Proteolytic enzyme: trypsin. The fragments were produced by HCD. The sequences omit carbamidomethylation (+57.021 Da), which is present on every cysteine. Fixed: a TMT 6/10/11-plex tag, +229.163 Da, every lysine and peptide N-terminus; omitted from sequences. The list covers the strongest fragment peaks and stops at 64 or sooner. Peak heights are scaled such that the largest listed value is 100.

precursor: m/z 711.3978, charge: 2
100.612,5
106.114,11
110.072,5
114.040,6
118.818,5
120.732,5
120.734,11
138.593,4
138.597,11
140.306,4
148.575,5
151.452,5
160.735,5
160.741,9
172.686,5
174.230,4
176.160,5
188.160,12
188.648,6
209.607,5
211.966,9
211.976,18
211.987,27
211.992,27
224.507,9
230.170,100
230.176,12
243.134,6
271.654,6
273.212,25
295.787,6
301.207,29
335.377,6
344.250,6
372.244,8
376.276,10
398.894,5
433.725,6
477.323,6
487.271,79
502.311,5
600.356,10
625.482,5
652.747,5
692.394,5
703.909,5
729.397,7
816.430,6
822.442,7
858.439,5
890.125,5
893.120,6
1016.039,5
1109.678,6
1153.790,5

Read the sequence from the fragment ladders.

The precursor's neutral mass is 1420.781 Da, given m/z 711.3978 and charge 2+.

y ladder, starting at 19.018 for water plus a proton, read from the C-terminus:
y1 376.276: +357.258 = K(+229.16)
y2 477.323: +101.047 = T
y? 822.442: +345.119 = a gap that this step does not resolve
From the final y ion to the full peptide (MH+): 599.35 = a gap that this step does not resolve

The b ladder begins at 1.007 (a proton) and is read from the N-terminus:
b1 301.207: +300.200 = A with the terminal +229.16
b2 372.244: +71.037 = A
b3 487.271: +115.027 = D
b4 600.356: +113.085 = L/I
b5 729.397: +129.041 = E
b6 816.430: +87.033 = S
Subtract the last b ion from the whole peptide (MH+, less water): 587.35 = a gap that this step does not resolve

b 816.430 plus y 477.323 differs from the neutral mass plus two protons by 129.04 = E

Match = AADLESETK, mass (calc.) = 1420.782 Da. The ladders do not distinguish L from I.

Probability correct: 99%
Ion assignments: 230.170 [cleaved tag], 273.212 [a1], 301.207 [b1], 344.250 [a2], 372.244 [b2], 376.276 [y1], 477.323 [y2], 487.271 [b3], 600.356 [b4], 729.397 [b5], 816.430 [b6], 822.442 [y5]